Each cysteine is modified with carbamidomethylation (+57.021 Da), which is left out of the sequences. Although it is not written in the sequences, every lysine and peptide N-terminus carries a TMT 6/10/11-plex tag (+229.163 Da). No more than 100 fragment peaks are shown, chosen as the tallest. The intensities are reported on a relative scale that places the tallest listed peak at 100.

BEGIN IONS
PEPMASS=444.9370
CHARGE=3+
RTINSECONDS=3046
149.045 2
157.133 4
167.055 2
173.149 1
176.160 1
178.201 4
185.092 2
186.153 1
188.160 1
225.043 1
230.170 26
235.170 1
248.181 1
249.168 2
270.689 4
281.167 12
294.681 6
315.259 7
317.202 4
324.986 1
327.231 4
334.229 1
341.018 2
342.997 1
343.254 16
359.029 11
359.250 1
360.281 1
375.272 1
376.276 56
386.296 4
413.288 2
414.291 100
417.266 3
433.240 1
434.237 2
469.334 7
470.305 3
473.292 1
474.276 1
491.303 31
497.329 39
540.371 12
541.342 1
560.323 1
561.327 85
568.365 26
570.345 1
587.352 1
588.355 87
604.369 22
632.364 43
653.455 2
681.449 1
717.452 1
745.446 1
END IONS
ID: LAM[Oxidation]AIPDK [0.99]
Modified residues: oxidation on M3; Molecular formula: C54[13C]8H107N11[15N]2O16S; Theoretical neutral mass: 1331.7889 Da; Precursor mass error: +0.2 ppm; Bond coverage: 7 of 7; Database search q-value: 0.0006
Identified fragments:
ion	m/z
y1	376.276
y2	491.303
y3	588.355
y3^2	294.681
b1	343.254
b2	414.291
b3	561.327
b4	632.364
b5	745.446
y1-NH3	359.250
y2-H2O	473.292
y2-NH3	474.276
y3-H2O	570.345
b3-CH4SO	497.329
b4-CH4SO	568.365
b5-CH4SO	681.449
a1	315.259
a2	386.296
a4	604.369
a5	717.452
whole tag	230.170

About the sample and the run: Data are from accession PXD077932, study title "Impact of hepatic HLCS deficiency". The sample was sourced from Mus musculus. Experimental condition: run type: fraction series; material: liver; genotype: Hlcs floxed; time: 24 h fasted; tmt mix: eGFP-injected control and iCre-injected Hlcs liver knockout; fraction: 7. Cleaved with trypsin. Note that the data were acquired on Orbitrap Fusion Lumos with HCD fragmentation.